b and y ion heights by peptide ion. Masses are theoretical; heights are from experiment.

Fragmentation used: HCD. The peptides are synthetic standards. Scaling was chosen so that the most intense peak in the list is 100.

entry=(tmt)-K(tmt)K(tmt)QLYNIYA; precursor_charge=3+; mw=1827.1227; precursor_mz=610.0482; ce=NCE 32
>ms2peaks
m=253.118 i=23 "y2+"
m=472.847 i=2 "b2++"
m=536.876 i=5 "b3++"
m=593.418 i=8 "b4++"
m=674.950 i=12 "b5++"
m=731.971 i=100 "b6++"
m=788.513 i=27 "b7++"

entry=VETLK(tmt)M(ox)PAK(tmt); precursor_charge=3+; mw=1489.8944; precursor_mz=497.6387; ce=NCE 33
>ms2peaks
m=229.118 i=32 "b2+"
m=272.686 i=18 "y3++"
m=330.166 i=11 "b3+"
m=346.204 i=6 "y4++"
m=376.276 i=22 "y1+"
m=400.758 i=6 "b5++"
m=447.313 i=15 "y2+"
m=474.275 i=2 "b6++"
m=524.833 i=33 "y5++"
m=544.366 i=100 "y3+"
m=581.375 i=12 "y6++"
m=631.899 i=23 "y7++"
m=691.401 i=12 "y4+"
m=696.420 i=4 "y8++"
m=800.508 i=6 "b5+"
m=947.543 i=3 "b6+"

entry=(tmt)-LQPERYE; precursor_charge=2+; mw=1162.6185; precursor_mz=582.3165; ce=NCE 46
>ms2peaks
m=148.060 i=6 "y1+"
m=311.124 i=13 "y2+"
m=343.254 i=62 "b1+"
m=427.258 i=6 "b5++"
m=467.225 i=19 "y3+"
m=471.313 i=100 "b2+"
m=596.267 i=3 "y4+"
m=693.320 i=22 "y5+"
m=697.408 i=20 "b4+"
m=821.379 i=6 "y6+"

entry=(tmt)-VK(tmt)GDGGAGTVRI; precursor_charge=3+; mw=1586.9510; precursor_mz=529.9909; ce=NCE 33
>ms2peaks
m=429.776 i=100 "b4++"
m=601.351 i=11 "b9++"
m=730.421 i=37 "y8+"

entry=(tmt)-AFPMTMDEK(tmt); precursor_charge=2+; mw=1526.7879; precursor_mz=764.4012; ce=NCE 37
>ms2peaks
m=301.207 i=100 "b1+"
m=376.276 i=29 "y1+"
m=448.276 i=81 "b2+"
m=505.318 i=60 "y2+"
m=540.767 i=4 "y7++"
m=545.328 i=5 "b3+"
m=614.301 i=3 "y8++"
m=620.345 i=19 "y3+"
m=676.369 i=11 "b4+"
m=751.386 i=16 "y4+"
m=777.417 i=9 "b5+"
m=852.433 i=23 "y5+"
m=908.457 i=4 "b6+"
m=983.474 i=13 "y6+"
m=1023.484 i=22 "b7+"
m=1080.527 i=75 "y7+"
m=1152.527 i=7 "b8+"
m=1227.595 i=18 "y8+"

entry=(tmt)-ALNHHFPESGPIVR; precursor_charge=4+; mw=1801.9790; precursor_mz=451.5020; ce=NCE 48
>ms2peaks
m=175.119 i=64 "y1+"
m=242.666 i=11 "y4++"
m=274.187 i=43 "y2+"
m=301.207 i=32 "b1+"
m=333.200 i=7 "b4++"
m=379.214 i=7 "y7++"
m=387.271 i=55 "y3+"
m=401.730 i=14 "b5++"
m=414.291 i=34 "b2+"
m=475.264 i=5 "b6++"
m=484.324 i=27 "y4+"
m=528.334 i=100 "b3+"
m=541.346 i=9 "y5+"
m=628.378 i=9 "y6+"
m=665.393 i=89 "b4+"
m=757.420 i=2 "y7+"
m=802.452 i=2 "b5+"

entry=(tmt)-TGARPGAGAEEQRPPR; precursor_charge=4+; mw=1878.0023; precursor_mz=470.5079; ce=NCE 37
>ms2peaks
m=175.119 i=29 "y1+"
m=185.116 i=10 "y3++"
m=263.166 i=4 "y4++"
m=272.172 i=11 "y2+"
m=308.192 i=35 "b4++"
m=327.196 i=100 "y5++"
m=331.218 i=5 "b1+"
m=369.224 i=72 "y3+"
m=385.230 i=3 "b6++"
m=388.239 i=17 "b2+"
m=391.717 i=25 "y6++"
m=420.748 i=4 "b7++"
m=422.218 i=14 "y12+++"
m=449.259 i=29 "b8++"
m=456.238 i=6 "y7++"
m=459.276 i=26 "b3+"
m=474.252 i=1 "y13+++"
m=484.777 i=40 "b9++"
m=491.757 i=4 "y8++"
m=497.931 i=1 "y14+++"
m=504.269 i=17 "b13+++"
m=516.938 i=10 "y15+++"
m=520.268 i=25 "y9++"
m=536.620 i=4 "b14+++"
m=549.299 i=72 "b10++"
m=555.786 i=16 "y10++"
m=568.971 i=10 "b15+++"
m=584.297 i=52 "y11++"
m=613.820 i=64 "b11++"
m=615.378 i=1 "b4+"
m=632.823 i=89 "y12++"
m=653.384 i=2 "y5+"
m=677.849 i=11 "b12++"
m=774.903 i=2 "y15++"
m=782.427 i=2 "y6+"
m=911.469 i=1 "y7+"
m=1097.590 i=2 "b10+"

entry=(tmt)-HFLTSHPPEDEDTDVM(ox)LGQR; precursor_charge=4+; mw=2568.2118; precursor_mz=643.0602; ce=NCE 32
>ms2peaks
m=175.119 i=10 "y1+"
m=303.178 i=4 "y2+"
m=310.663 i=6 "y5++"
m=314.194 i=4 "b3++"
m=360.199 i=69 "y3+"
m=367.229 i=8 "b1+"
m=464.237 i=6 "b10+++"
m=473.283 i=69 "y4+"
m=476.764 i=5 "b6++"
m=507.251 i=7 "b11+++"
m=514.298 i=7 "b2+"
m=525.290 i=2 "b7++"
m=545.593 i=13 "b12+++"
m=579.276 i=11 "b13+++"
m=617.618 i=5 "b14+++"
m=620.318 i=63 "y5+"
m=638.338 i=15 "b9++"
m=695.851 i=28 "b10++"
m=719.387 i=13 "y6+"
m=728.429 i=3 "b4+"
m=760.373 i=24 "b11++"
m=809.357 i=2 "y14++"
m=815.461 i=6 "b5+"
m=817.886 i=48 "b12++"
m=834.414 i=11 "y7+"
m=868.410 i=7 "b13++"
m=925.923 i=100 "b14++"
m=952.520 i=23 "b6+"
m=975.458 i=13 "b15++"
m=1048.975 i=4 "b16++"

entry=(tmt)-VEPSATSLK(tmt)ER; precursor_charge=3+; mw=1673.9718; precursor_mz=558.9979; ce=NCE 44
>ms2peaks
m=175.119 i=96 "y1+"
m=304.162 i=7 "y2+"
m=329.239 i=54 "b1+"
m=331.213 i=2 "y3++"
m=387.755 i=6 "y4++"
m=431.271 i=8 "y5++"
m=458.281 i=100 "b2+"
m=481.795 i=2 "y6++"
m=517.314 i=5 "y7++"
m=555.334 i=6 "b3+"
m=560.830 i=7 "y8++"
m=609.356 i=59 "y9++"
m=642.366 i=27 "b4+"
m=661.419 i=4 "y3+"
m=673.878 i=17 "y10++"
m=686.416 i=12 "b9++"
m=713.403 i=18 "b5+"
m=750.937 i=11 "b10++"
m=814.451 i=7 "b6+"
m=861.536 i=8 "y5+"
m=901.483 i=5 "b7+"
m=962.583 i=8 "y6+"
m=1014.567 i=3 "b8+"
m=1033.620 i=5 "y7+"
m=1120.652 i=7 "y8+"
m=1217.705 i=17 "y9+"
m=1346.748 i=5 "y10+"

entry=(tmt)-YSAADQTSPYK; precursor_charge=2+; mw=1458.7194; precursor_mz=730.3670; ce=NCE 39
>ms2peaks
m=147.113 i=36 "y1+"
m=310.176 i=45 "y2+"
m=393.234 i=26 "b1+"
m=407.229 i=86 "y3+"
m=480.266 i=21 "b2+"
m=494.261 i=22 "y4+"
m=551.303 i=40 "b3+"
m=595.309 i=6 "y5+"
m=622.340 i=53 "b4+"
m=723.367 i=5 "y6+"
m=737.367 i=100 "b5+"
m=865.425 i=39 "b6+"
m=966.473 i=24 "b7+"
m=1053.505 i=23 "b8+"

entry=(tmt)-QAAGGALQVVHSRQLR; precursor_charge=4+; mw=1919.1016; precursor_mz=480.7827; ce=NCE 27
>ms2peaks
m=175.119 i=2 "y1+"
m=330.201 i=2 "y5++"
m=332.202 i=1 "y8+++"
m=358.229 i=9 "b1+"
m=374.888 i=3 "y9+++"
m=398.730 i=5 "y6++"
m=412.583 i=17 "y10+++"
m=429.266 i=31 "b2+"
m=436.262 i=5 "y11+++"
m=448.265 i=23 "y7++"
m=455.269 i=8 "y12+++"
m=474.276 i=10 "y13+++"
m=497.799 i=53 "y8++"
m=497.955 i=1 "y14+++"
m=500.303 i=12 "b3+"
m=502.290 i=1 "b13+++"
m=557.324 i=8 "b4+"
m=561.828 i=100 "y9++"
m=582.671 i=2 "b15+++"
m=614.346 i=25 "b5+"
m=618.370 i=36 "y10++"
m=653.889 i=7 "y11++"
m=682.399 i=7 "y12++"
m=685.383 i=37 "b6+"
m=710.910 i=31 "y13++"
m=746.429 i=2 "y14++"
m=798.467 i=4 "b7+"